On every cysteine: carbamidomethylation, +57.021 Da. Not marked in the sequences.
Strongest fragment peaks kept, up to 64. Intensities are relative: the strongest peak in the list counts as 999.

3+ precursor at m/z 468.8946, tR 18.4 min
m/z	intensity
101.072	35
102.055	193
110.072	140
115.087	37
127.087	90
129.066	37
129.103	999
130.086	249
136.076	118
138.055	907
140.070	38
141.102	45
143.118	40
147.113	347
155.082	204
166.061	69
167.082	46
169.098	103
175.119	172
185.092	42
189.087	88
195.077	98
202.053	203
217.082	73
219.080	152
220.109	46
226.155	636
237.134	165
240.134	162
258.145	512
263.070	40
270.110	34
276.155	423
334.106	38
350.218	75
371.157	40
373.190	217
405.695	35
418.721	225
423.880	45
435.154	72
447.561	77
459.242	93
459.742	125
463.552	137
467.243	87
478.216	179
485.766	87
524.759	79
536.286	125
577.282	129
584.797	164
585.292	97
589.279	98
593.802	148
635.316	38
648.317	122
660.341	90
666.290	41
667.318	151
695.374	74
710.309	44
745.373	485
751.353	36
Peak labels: imm. E (102.06); y1-H2O (129.10); y1-NH3 (130.09); y1 (147.11); b2-CH4SO (155.08); b2 (219.08); y2-H2O (258.15); b3-CH4SO (270.11); y2 (276.16); b3 (334.11); b4-CH4SO (371.16); y7++ (373.19); b8-H2O++ (405.70); b4 (435.15); parent-CH4SO+++ (447.56); y4 (478.22); y9++ (485.77); y10++ (536.29); y5 (577.28); y11-H2O++ (584.80); y11-NH3++ (585.29); y11++ (593.80); y12-CH4SO++ (635.32); y6 (648.32); y12++ (667.32); y7 (745.37)
Assignment: AM(+15.99)DTPKPAVSDEK
Match confidence: 99%
Competing matches: none found
Modified residues: oxidation on M2 | Chemical formula: C58H97N15O23S | Share of listed intensity explained: 53% | Backbone bonds with an ion: 10 of 12 | Protein match: Proliferation marker protein Ki-67 (MKI67, P46013) | Protein positions: 2386-2398 | Protein's organism: Homo sapiens | Measured neutral mass: 1403.662 Da

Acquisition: The material is from Homo sapiens. Sample details: material: erythroid cells differentiated from umbilical cord blood; fraction: SCX fraction 2; method: label-free, Q Exactive. The sample was digested using trypsin. Fragmentation by HCD.